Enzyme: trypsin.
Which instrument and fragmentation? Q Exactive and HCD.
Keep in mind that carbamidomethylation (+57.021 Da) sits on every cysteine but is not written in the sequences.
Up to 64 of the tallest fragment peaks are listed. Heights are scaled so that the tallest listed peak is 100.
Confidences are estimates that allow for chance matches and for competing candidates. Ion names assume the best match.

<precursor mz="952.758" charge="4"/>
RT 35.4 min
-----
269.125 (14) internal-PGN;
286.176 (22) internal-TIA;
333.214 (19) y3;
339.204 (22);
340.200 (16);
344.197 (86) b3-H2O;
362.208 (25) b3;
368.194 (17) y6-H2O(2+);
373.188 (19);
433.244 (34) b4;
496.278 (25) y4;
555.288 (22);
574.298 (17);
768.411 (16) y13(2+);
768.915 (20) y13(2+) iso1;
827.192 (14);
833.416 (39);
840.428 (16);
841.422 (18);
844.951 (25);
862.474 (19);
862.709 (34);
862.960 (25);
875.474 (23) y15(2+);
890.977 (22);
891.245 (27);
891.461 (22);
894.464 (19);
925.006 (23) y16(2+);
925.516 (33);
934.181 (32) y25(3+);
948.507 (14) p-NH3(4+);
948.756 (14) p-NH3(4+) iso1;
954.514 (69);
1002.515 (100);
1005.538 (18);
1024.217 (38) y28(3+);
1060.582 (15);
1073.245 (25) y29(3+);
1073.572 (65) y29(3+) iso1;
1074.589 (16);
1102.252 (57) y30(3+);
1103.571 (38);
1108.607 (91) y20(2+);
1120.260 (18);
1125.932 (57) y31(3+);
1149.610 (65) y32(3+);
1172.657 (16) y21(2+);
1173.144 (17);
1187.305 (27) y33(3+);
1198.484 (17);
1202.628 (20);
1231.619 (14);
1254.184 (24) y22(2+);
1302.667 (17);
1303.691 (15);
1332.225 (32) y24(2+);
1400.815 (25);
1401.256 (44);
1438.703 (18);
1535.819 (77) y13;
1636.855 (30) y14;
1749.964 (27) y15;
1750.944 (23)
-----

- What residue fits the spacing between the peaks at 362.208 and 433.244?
  Between the peaks lies a gap of 71.036, matching alanine (A), for which the residue mass is 71.037.

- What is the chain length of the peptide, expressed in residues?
  It has 35 residues.

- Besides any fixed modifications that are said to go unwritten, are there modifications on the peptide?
  No, nothing to report.

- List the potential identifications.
  1. FTIAASFGNVHGVYKPGNVVLTPTILRDSQEYVSK - secure, 99%

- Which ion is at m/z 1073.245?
  The m/z 1073.245 peak is y29(3+), meaning the last 29 residues (FGNVHGVYKPGNVVLTPTILRDSQEYVSK), charge 3+.

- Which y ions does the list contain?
  y3, y4, y13, y14, y15, y16, y20, y21, y22, y24, y25, y28, y29, y30, y31, y32 and y33.

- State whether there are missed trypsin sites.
  1: after R27.

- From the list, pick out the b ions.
  b3 and b4.